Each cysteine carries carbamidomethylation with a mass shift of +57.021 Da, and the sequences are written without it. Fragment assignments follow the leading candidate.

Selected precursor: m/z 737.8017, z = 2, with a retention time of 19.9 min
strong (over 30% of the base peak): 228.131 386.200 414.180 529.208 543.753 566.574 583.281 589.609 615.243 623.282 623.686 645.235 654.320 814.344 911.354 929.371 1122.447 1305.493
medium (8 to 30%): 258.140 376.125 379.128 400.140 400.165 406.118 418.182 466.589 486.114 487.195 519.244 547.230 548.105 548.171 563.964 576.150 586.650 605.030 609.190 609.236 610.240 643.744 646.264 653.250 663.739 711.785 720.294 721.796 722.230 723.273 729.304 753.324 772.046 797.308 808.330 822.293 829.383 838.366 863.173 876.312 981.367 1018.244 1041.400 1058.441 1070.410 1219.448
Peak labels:
m/z 258.14: b3
m/z 376.13: int. SCQ
m/z 400.17: b4-H2O
m/z 418.18: b4
m/z 529.21: b5-NH3
m/z 583.28: y5
m/z 609.24: y10++
m/z 643.74: y11-H2O++
m/z 654.32: y6
m/z 729.30: prec-NH3++
m/z 814.34: y7
m/z 911.35: y8-H2O
m/z 929.37: y8
Assignment: GLSCQDCASGYTR
Estimated confidence: 99%
Could also be: none in contention
Theoretical neutral mass: 1473.5977 Da | Precursor error: -6.0 ppm | Explained intensity: 30% | Bond coverage: 6 of 12 | Observed mass: 1473.589 Da

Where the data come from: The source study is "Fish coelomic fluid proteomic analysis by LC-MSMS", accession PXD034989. Protein cleavage by trypsin. The data come from timsTOF Pro.